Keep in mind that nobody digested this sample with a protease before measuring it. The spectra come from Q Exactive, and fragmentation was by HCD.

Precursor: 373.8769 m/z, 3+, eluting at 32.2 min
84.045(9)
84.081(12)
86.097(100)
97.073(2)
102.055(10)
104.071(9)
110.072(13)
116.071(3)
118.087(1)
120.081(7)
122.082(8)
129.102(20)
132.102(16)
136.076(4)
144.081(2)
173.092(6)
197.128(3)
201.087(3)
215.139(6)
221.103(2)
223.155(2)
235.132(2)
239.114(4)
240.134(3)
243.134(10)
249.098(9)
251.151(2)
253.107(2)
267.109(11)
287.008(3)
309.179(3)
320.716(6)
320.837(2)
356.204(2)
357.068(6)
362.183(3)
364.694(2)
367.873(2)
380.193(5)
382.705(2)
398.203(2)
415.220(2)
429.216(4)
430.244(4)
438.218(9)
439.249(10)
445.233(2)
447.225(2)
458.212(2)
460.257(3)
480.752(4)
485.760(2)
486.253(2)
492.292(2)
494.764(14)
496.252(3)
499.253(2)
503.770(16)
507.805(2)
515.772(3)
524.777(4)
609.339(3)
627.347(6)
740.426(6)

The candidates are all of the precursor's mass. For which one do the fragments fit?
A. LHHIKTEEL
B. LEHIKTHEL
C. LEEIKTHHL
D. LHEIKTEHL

B = LEHIKTHEL.

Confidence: firm, 99%
Annotation: 132.102 y1, 398.203 y3, 499.253 y4, 627.347 y5, 740.426 y6, 439.249 y7^2+, 503.770 y8^2+, 243.134 b2, 380.193 b3, 430.244 b7^2+, 494.764 b8^2+, 609.339 y5-H2O, 362.183 b3-H2O, 485.760 b8-H2O^2+, 486.253 b8-NH3^2+, 215.139 a2, 367.873 precursor-H2O^3+, 221.103 internal TH-H2O, 223.155 internal HI-CO, 239.114 internal TH, 249.098 internal EH-H2O, 251.151 internal HI, 267.109 internal EH, 496.252 internal KTHE, 84.045 E-H2O immonium, 84.081 K-NH3 immonium, 86.097 L/I immonium, 102.055 E immonium, 110.072 H immonium